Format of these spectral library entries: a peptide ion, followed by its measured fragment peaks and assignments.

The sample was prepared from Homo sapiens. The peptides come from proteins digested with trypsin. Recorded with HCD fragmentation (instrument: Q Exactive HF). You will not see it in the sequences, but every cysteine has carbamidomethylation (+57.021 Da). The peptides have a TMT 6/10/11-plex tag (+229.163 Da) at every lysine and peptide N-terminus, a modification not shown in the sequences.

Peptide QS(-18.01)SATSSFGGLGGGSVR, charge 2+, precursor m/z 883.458
110.0717 4
120.0810 5 immonium F
138.0550 10
158.0925 8 y1-NH3
173.1498 11
175.1190 27 y1
175.1564 6
176.1596 11
186.1530 7
188.1597 10
209.7546 13
209.7606 4
230.1703 100 cleaved tag
230.1759 4
247.1968 28
330.2337 63 a1
358.2285 50 b1
427.2505 15 b2
450.1618 4
514.2821 8 b3
515.2573 6 y6-NH3
532.2837 6 y6
585.3203 6 b4
686.3664 6 b5
742.3836 5 y9-NH3
759.4111 7 y9
773.3972 5 b6
860.4304 6 b7
993.5099 5 y11
1080.5435 5 y12
1121.5437 7 b10
1181.5900 6 y13
1252.6265 4 y14
1339.6581 10 y15
1364.6584 4
1390.6709 8 y16-H2O
1408.6805 56 y16
1607.7761 9
1608.7794 16
1610.7866 10
Probability: 0.90

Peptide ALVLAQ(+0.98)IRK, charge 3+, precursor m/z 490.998
110.0716 23
120.0810 44
132.0809 17
143.0815 7
159.0917 47
170.0601 12
175.1190 29
176.1597 8
188.1597 9
213.0869 10
230.1703 100 cleaved tag
230.1765 9
301.2070 10 b1
312.8602 10
348.7496 8
362.7471 22
367.2291 10
376.2758 58 y1
379.7763 10
386.2603 9
386.2970 8 a2
414.2914 13 b2
426.2911 13
468.2850 7
468.7870 92
471.3129 28
472.3443 7
515.3508 10 y2-NH3
525.3292 8
556.4026 8
584.3973 16
628.4349 8 y3-NH3
656.9291 26
677.3821 7
685.4451 8
713.4398 33
779.4401 7
826.5222 9 b6
1057.6930 13 y7
1154.7255 14
Probability: 0.95

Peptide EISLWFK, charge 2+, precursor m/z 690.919
110.0716 20
120.0810 27 immonium F
136.0758 7
159.0918 22 immonium W
173.1497 8
176.1597 4
186.1530 10
188.1597 6
201.1236 4 internal IS
230.1704 100 cleaved tag
230.1767 18
331.2177 29 a1
343.2542 4
359.2126 54 b1
376.2755 39 y1
384.2966 11
414.2989 5
444.3022 10 a2
472.2969 20 b2
489.3600 4
523.3443 32 y2
531.3342 6 a3
541.3182 10 b3-H2O
542.3568 11
544.3318 5
559.3294 45 b3
611.4219 5
644.4185 13 a4
654.4023 11 b4-H2O
672.4131 28 b4
709.4240 22 y3
728.4349 5
822.5087 6 y4
830.4980 8 a5
858.4929 12 b5
909.5400 10 y5
1022.6252 7 y6
1222.6986 4
1223.7054 5
1226.7109 13
Probability: 0.99

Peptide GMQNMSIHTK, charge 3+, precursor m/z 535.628
110.0716 100 immonium H
136.0758 3
195.0877 4
208.2260 4
208.2348 4
208.2477 4
208.2525 4
226.0826 5
230.1704 36 cleaved tag
230.1765 5
239.1139 6 internal HT
248.1808 7
287.1917 8 b1
298.6895 15 y3-H2O(2+)
307.6948 8 y3(2+)
376.2758 31 y1
384.2972 4
390.2374 7 a2
418.2321 25 b2
433.2970 3
435.2586 7
459.3126 5 y2-H2O
477.3235 65 y2
487.3078 13
491.2732 3
518.2959 7 a3
546.2910 33 b3
596.3721 8 y3-H2O
614.3827 24 y3
632.3394 9 a4
660.3338 69 b4
691.3895 4
727.4653 4 y4
763.3793 12 a5
791.3745 22 b5
850.4112 15 a6
860.3956 18 b6-H2O
878.4061 28 b6
963.4946 4 a7
991.4916 4 b7
Probability: 0.99